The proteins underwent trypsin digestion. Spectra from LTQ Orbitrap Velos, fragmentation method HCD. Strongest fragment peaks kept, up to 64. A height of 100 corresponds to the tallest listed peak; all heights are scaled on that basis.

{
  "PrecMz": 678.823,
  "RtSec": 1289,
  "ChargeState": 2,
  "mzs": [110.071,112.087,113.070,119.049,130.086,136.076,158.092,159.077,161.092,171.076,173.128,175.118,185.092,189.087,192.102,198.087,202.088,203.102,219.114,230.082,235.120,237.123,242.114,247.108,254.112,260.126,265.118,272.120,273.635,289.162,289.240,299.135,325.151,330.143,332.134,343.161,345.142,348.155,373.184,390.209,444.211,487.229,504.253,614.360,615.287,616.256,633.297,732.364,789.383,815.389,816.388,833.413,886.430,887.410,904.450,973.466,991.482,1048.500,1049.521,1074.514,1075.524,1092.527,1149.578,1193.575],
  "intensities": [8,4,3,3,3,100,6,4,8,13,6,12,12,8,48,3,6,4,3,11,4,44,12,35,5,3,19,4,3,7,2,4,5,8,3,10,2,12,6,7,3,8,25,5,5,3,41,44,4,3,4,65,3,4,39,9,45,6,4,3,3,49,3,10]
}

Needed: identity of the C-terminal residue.
Arginine, symbol R.

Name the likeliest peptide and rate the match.
YTTSATVENTGGR
Certainty: 99%

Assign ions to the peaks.
imm R-NH3 = 112.09; imm Y = 136.08; y1-NH3 = 158.09; internal-SA = 159.08; internal-TS-CO = 161.09; internal-TS-H2O = 171.08; y1 = 175.12; internal-TT-H2O = 185.09; internal-TS = 189.09; internal-TT = 203.10; a2 = 237.12; internal-TSA-H2O = 242.11; b2-H2O = 247.11; internal-TSA = 260.13; b2 = 265.12; y3 = 289.16; internal-VEN-H2O = 325.15; internal-NTGG = 330.14; internal-VEN = 343.16; internal-ENT = 345.14; b3-H2O = 348.16; y4-NH3 = 373.18; y4 = 390.21; y9-NH3²⁺ = 444.21; y5-NH3 = 487.23; y5 = 504.25; y6-H2O = 615.29; y6 = 633.30; y7 = 732.36; y8-NH3 = 816.39; y8 = 833.41; y9 = 904.45; y10-H2O = 973.47; y10 = 991.48; y11-H2O = 1074.51; y11-H2O isotope = 1075.52; y11 = 1092.53; y12 = 1193.58

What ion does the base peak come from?
At m/z 136.076: imm Y, corresponding to the immonium ion of tyrosine.

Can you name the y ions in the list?
y1, y3, y4, y5, y6, y7, y8, y9, y10, y11 and y12.

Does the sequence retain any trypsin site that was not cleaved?
No.

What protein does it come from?
PGF-pre-PGF domain-containing protein (GOC85_14295, A0A847TSY5), residues 603 to 615; it is shared, with other genes numbering 2.